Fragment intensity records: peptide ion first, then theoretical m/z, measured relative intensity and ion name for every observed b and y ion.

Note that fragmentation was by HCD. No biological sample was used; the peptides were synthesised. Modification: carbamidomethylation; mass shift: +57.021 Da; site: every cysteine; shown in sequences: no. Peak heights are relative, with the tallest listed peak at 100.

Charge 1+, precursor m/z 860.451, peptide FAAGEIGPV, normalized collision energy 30
215.1390 100 y2,
219.1128 19 b2,
272.1605 59 y3,
290.1499 22 b3,
347.1714 20 b4,
385.2445 28 y4,
476.2140 95 b5,
589.2980 30 b6,
642.3457 7 y7,
646.3195 18 b7,
743.3723 4 b8

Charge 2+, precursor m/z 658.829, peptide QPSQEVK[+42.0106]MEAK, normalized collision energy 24
147.1128 24 y1,
218.1499 36 y2,
226.1186 1 b2,
313.1506 14 b3,
347.1925 27 y3,
478.2330 49 y4,
502.7577 10 y8 2+,
546.2737 27 y9 2+,
594.8001 15 y10 2+,
648.3385 100 y5,
669.3203 8 b6,
747.4069 64 y6,
876.4495 56 y7,
1004.5081 5 y8,
1091.5402 27 y9,
1099.5088 4 b9

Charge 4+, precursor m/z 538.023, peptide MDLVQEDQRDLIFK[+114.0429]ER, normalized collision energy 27
175.1190 6 y1,
247.0747 32 b2,
273.6534 2 y3 2+,
304.1616 15 y2,
347.1876 26 y4 2+,
360.1588 24 b3,
403.7296 6 y5 2+,
440.2457 2 y9 3+,
459.2272 11 b4,
546.2994 38 y3,
564.2885 10 y12 3+,
587.2858 3 b5,
597.3112 14 y13 3+,
615.7746 39 b10 2+,
635.0059 5 y14 3+,
659.8649 13 y9 2+,
672.3167 14 b11 2+,
693.3679 100 y4,
717.3784 16 y10 2+,
781.8997 41 y11 2+,
806.4519 11 y5,
845.9290 68 y12 2+,
895.4632 24 y13 2+,
1230.5419 6 b10,
1343.6260 4 b11

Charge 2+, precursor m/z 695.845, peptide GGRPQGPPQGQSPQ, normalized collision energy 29
147.0764 8 y1,
244.1292 100 y2,
271.1513 11 b3,
331.1612 25 y3,
438.2278 1 b9 2+,
496.2627 8 b5,
516.2413 2 y5,
530.7678 3 b11 2+,
553.2841 8 b6,
574.2838 11 b12 2+,
622.8102 3 b13 2+,
650.3369 3 b7,
741.3526 2 y7,
747.3896 1 b8,
838.4053 5 y8,
875.4482 11 b9,
895.4268 3 y9,
932.4697 4 b10,
1060.5283 21 b11,
1120.5382 7 y11,
1147.5603 46 b12

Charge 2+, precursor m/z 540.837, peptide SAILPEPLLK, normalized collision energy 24
147.1128 1 y1,
159.0764 7 b2,
272.1605 58 b3,
348.7182 11 y6 2+,
385.2445 15 b4,
405.2602 7 y7 2+,
461.8022 2 y8 2+,
470.3337 5 y4,
599.3763 1 y5,
696.4291 100 y6,
809.5131 27 y7,
922.5972 7 y8

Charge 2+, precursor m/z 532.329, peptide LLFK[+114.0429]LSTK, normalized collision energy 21
147.1128 4 y1,
227.1754 48 b2,
248.1605 5 y2,
335.1925 10 y3,
374.2438 3 b3,
419.2451 43 y6 2+,
448.2766 11 y4,
475.7871 12 y7 2+,
616.3817 9 b4,
690.4145 17 y5,
729.4658 11 b5,
816.4978 6 b6,
837.4828 100 y6,
917.5455 5 b7,
950.5670 8 y7